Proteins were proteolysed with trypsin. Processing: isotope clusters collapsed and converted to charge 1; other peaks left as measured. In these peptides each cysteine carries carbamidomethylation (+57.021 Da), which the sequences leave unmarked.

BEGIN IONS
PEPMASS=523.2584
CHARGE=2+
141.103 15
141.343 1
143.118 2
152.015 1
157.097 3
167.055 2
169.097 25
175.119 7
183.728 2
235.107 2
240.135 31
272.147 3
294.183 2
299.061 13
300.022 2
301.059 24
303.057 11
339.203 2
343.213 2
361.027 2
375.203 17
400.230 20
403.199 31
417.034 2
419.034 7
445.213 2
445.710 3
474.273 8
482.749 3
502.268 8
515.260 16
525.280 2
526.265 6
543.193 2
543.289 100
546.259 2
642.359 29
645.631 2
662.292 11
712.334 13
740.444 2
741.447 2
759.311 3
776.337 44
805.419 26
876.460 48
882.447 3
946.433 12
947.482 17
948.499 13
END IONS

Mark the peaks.
175.119: y1 +R
343.213: y3 +PA
400.230: y4 +G
515.260: y5 +N[+0.9840]
662.292: y6 +M[+15.9949]
776.337: y7 +N
445.213: y8(2+) +I
946.433: y9 +G
157.097: b2 +VG
712.334: y7-64
759.311: y7-17
882.447: y9-64

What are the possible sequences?
VGINM[+15.9949]N[+0.9840]GPAR
Posterior probability: 0.99